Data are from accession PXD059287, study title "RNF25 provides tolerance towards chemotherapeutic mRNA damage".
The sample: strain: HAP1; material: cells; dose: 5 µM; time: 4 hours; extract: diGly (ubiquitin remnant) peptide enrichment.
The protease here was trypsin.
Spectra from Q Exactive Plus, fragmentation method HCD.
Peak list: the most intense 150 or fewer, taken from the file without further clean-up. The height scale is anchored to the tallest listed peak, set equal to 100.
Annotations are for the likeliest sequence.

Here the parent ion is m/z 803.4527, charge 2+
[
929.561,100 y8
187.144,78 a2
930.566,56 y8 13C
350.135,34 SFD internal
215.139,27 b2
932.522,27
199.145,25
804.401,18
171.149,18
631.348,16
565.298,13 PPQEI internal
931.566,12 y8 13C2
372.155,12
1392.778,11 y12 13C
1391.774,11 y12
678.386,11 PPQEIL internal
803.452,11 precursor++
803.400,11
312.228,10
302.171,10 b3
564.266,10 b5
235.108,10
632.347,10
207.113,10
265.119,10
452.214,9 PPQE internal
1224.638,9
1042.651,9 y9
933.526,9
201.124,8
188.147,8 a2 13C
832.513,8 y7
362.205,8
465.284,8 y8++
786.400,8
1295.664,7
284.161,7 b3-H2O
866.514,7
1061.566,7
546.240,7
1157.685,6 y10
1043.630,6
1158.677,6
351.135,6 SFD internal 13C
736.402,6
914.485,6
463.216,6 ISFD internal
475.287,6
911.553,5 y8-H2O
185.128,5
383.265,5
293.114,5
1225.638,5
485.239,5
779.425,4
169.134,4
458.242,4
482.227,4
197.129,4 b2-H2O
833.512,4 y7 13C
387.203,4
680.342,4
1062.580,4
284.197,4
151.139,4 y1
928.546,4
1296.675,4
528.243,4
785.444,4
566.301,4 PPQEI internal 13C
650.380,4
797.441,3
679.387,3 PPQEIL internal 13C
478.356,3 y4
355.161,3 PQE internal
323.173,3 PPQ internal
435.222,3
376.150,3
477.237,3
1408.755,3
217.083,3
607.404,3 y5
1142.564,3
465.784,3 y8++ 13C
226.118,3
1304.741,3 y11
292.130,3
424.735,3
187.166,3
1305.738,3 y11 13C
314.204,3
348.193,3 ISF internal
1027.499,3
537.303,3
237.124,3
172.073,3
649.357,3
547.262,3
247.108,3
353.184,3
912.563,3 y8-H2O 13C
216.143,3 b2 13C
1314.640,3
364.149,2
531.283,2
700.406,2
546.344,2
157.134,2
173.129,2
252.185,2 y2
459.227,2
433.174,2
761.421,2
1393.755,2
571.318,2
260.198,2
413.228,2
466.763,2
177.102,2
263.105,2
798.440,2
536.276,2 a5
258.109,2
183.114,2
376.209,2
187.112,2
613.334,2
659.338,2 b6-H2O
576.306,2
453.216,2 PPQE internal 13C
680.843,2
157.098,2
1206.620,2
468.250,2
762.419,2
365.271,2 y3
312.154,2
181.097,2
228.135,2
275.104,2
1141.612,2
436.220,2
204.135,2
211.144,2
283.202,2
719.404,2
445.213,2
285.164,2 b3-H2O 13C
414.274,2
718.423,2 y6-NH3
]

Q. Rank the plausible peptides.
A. TISFDIPPQEILTK[+4.0251]
Probability correct: 99%

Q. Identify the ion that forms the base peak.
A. The signal at m/z 929.561 corresponds to y8, namely the last 8 residues (PPQEILTK), charge 1+.

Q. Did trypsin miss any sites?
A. No site was missed.

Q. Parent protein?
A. Stomatin (STOM, P27105), residues 98 to 111.

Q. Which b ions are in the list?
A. b2, b3 and b5.